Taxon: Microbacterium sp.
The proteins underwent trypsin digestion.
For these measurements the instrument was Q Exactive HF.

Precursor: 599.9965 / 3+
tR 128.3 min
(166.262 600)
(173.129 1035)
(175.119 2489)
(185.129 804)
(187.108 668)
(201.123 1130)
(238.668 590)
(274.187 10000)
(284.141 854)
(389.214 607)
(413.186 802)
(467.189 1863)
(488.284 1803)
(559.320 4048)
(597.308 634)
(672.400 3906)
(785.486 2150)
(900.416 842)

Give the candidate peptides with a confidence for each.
{"VTDTPWEALLLAVDVR": "99%"}

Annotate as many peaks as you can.
173.129: a2 | 175.119: y1 | 185.129: internal-AL | 201.123: b2 | 274.187: y2 | 284.141: internal-PW | 389.214: y3 | 488.284: y4 | 559.320: y5 | 672.400: y6 | 785.486: y7 | 900.416: b8

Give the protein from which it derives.
Homoserine kinase (thrB, A0AAJ5V917, Microbacterium maritypicum), residues 293 to 308.

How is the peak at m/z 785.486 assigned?
m/z 785.486 is labelled y7, which refers to the last 7 residues (LLAVDVR), charge 1+.

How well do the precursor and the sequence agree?
The calculated value is m/z 599.9964, and the resulting error is +0.2 ppm.

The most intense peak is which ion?
The peak at m/z 274.187 is the ion y2, which here means the last 2 residues (VR), charge 1+.